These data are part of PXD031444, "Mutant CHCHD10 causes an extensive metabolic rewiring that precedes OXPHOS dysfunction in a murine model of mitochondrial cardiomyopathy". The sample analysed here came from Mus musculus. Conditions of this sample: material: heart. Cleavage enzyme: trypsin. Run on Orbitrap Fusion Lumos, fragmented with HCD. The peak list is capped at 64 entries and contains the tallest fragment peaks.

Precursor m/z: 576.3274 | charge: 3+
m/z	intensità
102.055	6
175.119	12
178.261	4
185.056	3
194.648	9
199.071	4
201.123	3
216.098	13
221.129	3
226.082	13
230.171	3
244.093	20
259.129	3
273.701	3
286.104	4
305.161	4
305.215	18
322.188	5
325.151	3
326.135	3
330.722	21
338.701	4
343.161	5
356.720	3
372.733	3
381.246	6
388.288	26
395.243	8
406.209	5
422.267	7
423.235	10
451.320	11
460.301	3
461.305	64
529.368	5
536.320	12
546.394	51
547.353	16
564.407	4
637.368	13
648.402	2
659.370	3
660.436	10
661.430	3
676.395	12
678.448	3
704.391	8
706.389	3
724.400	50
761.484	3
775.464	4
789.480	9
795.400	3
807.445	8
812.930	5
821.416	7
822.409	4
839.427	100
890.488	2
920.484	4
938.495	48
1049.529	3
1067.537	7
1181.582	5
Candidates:
#1 IK(+304.21)NEVDSTLTFR - 99%
Modifications: a TMTpro tag on K2 | Precursor mass error: +1.0 ppm | Intensity explained: 72% | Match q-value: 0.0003 | Protein match: Succinate dehydrogenase [ubiquinone] iron-sulfur subunit, mitochondrial (Sdhb, Q9CQA3) | Measured neutral mass: 1725.960 Da | Residues whose order the peaks leave open: none
Fragment matches: 839.427 (y7) | 546.394 (b2) | 724.400 (y6) | 938.495 (y8) | 330.722 (b3^2+) | 244.093 (internal NE) | 305.215 (cleaved tag) | 547.353 (internal K(+304.21)N) | 226.082 (internal NE-18) | 637.368 (y5) | 216.098 (internal NE-28) | 676.395 (internal K(+304.21)NE) | 175.119 (y1) | 536.320 (y4) | 660.436 (b3) | 423.235 (y3) | 789.480 (b4) | 807.445 (y11^2+) | 395.243 (b4^2+) | 1067.537 (y9) | 821.416 (y7-18) | 102.055 (imm(E)) | 406.209 (y3-17) | 1181.582 (y10) | 343.161 (internal NEV) | 529.368 (b2-17) | 322.188 (y2) | 305.161 (y2-17) | 775.464 (internal K(+304.21)NEV) | 920.484 (y8-18) | 273.701 (b2^2+) | 1049.529 (y9-18) | 706.389 (y6-18) | 325.151 (internal NEV-18) | 761.484 (a4)